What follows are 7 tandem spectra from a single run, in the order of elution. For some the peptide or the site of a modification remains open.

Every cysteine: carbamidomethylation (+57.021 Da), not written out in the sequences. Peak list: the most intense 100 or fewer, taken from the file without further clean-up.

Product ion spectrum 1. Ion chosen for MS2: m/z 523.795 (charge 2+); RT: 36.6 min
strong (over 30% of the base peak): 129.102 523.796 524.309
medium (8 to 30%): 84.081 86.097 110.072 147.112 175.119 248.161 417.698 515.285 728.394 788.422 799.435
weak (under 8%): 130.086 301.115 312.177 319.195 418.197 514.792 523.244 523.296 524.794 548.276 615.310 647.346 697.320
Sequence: REETVIATK
ID confidence: confident, 99%
Alternative assignments: none
Molecular formula: C44H79N13O16
Matched intensity: 68%
Stretches of unproven order: R1-V5
Assignments: 84.081 [K-NH3 immonium] | 86.097 [L/I immonium] | 129.102 [y1-H2O] | 130.086 [y1-NH3] | 147.112 [y1] | 248.161 [y2] | 319.195 [y3] | 514.792 [p-H2O 2+] | 515.285 [p-NH3 2+] | 523.796 [p 2+] | 615.310 [b5] | 728.394 [b6] | 799.435 [b7]

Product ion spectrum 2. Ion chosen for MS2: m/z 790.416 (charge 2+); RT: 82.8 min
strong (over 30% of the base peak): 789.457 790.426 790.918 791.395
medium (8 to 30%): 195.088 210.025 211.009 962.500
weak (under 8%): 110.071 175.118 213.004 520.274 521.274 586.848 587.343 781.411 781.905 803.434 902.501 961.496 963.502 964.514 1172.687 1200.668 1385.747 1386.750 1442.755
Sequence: HGGQGGAIVNVSSVAAR
ID confidence: fairly confident, 90%
Alternative assignments: none
Molecular formula: C65H110N24O22
Matched intensity: 12%
Stretches of unproven order: G3-Q4, G5-I8, N10-A16
Assignments: 110.071 [H immonium] | 175.118 [y1] | 195.088 [b2] | 781.411 [p-H2O 2+] | 803.434 [y8] | 902.501 [y9] | 1200.668 [y13] | 1385.747 [y15] | 1386.750 [y15 M+1] | 1442.755 [y16]

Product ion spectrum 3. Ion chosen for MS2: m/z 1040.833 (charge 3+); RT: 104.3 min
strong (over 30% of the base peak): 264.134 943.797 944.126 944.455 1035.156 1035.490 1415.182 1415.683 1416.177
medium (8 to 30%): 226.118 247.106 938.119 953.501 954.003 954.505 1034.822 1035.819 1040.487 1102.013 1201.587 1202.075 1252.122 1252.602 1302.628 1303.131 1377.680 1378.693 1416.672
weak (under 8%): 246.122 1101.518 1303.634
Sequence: QYPQTTTVVEGHTDSVGPDAYNQKLSER
ID confidence: tentative, 60%
Alternative assignments: none
Assignments: 226.118 [int(PQ)] | 264.134 [a2] | 943.797 [y26 3+] | 944.126 [y26 3+ M+1] | 944.455 [y26 3+ M+2] | 1034.822 [p-H2O 3+] | 1035.156 [p-H2O 3+ M+1] | 1035.490 [p-H2O 3+ M+2] | 1035.819 [p-H2O 3+ M+3] | 1101.518 [y20 2+] | 1102.013 [y20 2+ M+1] | 1201.587 [y22 2+] | 1252.122 [y23 2+] | 1302.628 [y24 2+] | 1303.131 [y24 2+ M+1] | 1303.634 [y24 2+ M+2] | 1377.680 [y12] | 1378.693 [y12 M+1] | 1415.182 [y26 2+] | 1415.683 [y26 2+ M+1] | 1416.177 [y26 2+ M+2] | 1416.672 [y26 2+ M+3]

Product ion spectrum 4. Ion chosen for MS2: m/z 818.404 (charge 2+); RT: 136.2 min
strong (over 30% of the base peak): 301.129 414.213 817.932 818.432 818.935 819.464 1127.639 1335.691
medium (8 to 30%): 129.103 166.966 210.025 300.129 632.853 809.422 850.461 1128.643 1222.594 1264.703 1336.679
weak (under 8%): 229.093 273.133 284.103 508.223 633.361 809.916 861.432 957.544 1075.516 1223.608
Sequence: YHLFDVSQEQELK
ID confidence: fairly confident, 90%
Alternative assignments: none
Molecular formula: C74H110N18O24
Matched intensity: 28%
Stretches of unproven order: Y1-H2, D5-V6, S7-K13
Assignments: 129.103 [y1-H2O] | 273.133 [a2] | 301.129 [b2] | 414.213 [b3] | 861.432 [y7] | 1075.516 [y9] | 1222.594 [y10] | 1335.691 [y11]
Probable second peptide in the scan: NNAAHGIEIIGEQLR (2+, m/z 817.94): 229.093 [b2] | 300.129 [b3] | 508.223 [b5] | 1127.639 [y10] | 1264.703 [y11]

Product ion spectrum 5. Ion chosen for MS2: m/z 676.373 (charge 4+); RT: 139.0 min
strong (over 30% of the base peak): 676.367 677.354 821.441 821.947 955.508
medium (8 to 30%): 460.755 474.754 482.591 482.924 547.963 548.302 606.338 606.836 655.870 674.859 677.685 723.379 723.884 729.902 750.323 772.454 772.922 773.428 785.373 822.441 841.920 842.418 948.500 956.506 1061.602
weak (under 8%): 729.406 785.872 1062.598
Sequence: VINIHHSFLPSFVGAKPYHQAALR
ID confidence: fairly confident, 90%
Alternative assignments: none
Molecular formula: C127H192N36O30
Matched intensity: 64%
Stretches of unproven order: V1-F8, G14-K16, P17-R24
Assignments: 474.754 [b8 2+] | 547.963 [y15 3+] | 548.302 [y15 3+ M+1] | 606.338 [y11 2+] | 606.836 [y11 2+ M+1] | 655.870 [y12 2+] | 676.367 [p 4+] | 729.406 [y13 2+] | 772.922 [y14 2+] | 773.428 [y14 2+ M+1] | 821.441 [y15 2+] | 821.947 [y15 2+ M+1] | 822.441 [y15 2+ M+2] | 948.500 [b8] | 955.508 [y8] | 956.506 [y8 M+1] | 1061.602 [b9] | 1062.598 [b9 M+1]

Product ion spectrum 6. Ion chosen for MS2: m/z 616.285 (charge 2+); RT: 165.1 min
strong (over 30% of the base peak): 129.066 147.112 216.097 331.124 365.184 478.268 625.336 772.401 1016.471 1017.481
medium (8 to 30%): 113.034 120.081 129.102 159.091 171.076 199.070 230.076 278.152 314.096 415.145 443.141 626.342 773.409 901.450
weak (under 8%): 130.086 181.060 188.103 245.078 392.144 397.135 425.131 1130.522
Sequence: TNDEFFLSMK
ID confidence: confident, 99%
Alternative assignments: none
Molecular formula: C55H82N12O18S
Matched intensity: 86%
Stretches of unproven order: none
Assignments: 120.081 [F immonium] | 129.102 [y1-H2O] | 130.086 [y1-NH3] | 147.112 [y1] | 188.103 [a2] | 199.070 [b2-NH3] | 216.097 [b2] | 230.076 [int(ND)] | 245.078 [int(DE)] | 278.152 [y2] | 314.096 [b3-NH3] | 331.124 [b3] | 365.184 [y3] | 392.144 [int(DEF)] | 443.141 [b4-NH3] | 478.268 [y4] | 625.336 [y5] | 626.342 [y5 M+1] | 772.401 [y6] | 773.409 [y6 M+1] | 901.450 [y7] | 1016.471 [y8] | 1017.481 [y8 M+1] | 1130.522 [y9]

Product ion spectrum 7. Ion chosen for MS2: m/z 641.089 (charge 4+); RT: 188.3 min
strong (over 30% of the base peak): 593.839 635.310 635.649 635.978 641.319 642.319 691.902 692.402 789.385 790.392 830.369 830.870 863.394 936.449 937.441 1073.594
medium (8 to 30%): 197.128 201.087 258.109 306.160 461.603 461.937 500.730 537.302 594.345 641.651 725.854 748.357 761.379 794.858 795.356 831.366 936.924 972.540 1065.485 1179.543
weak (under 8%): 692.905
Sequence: AIRDGEFFENPVLTGAVDKAVGAGK
ID confidence: fairly confident, 90%
Alternative assignments: none
Molecular formula: C114H181N31O36
Matched intensity: 42%
Stretches of unproven order: A1-F7, P11-V12, G15-K25
Assignments: 197.128 [int(PV)] | 461.603 [y15 3+] | 461.937 [y15 3+ M+1] | 537.302 [y12 2+] | 593.839 [y13 2+] | 594.345 [y13 2+ M+1] | 691.902 [y15 2+] | 692.402 [y15 2+ M+1] | 692.905 [y15 2+ M+2] | 789.385 [b7] | 790.392 [b7 M+1] | 936.449 [b8] | 972.540 [y11] | 1065.485 [b9] | 1073.594 [y12] | 1179.543 [b10]

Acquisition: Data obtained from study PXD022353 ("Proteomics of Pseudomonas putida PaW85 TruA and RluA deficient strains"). The sample under study is from Pseudomonas putida KT2440. Sample conditions: strain: PaW85 (KT2440 isogenic); material: whole cells; genotype: wild type; medium: M9 glucose + casamino acids; time: mid-log phase. Protein cleavage by trypsin. Spectra were acquired on LTQ Orbitrap XL.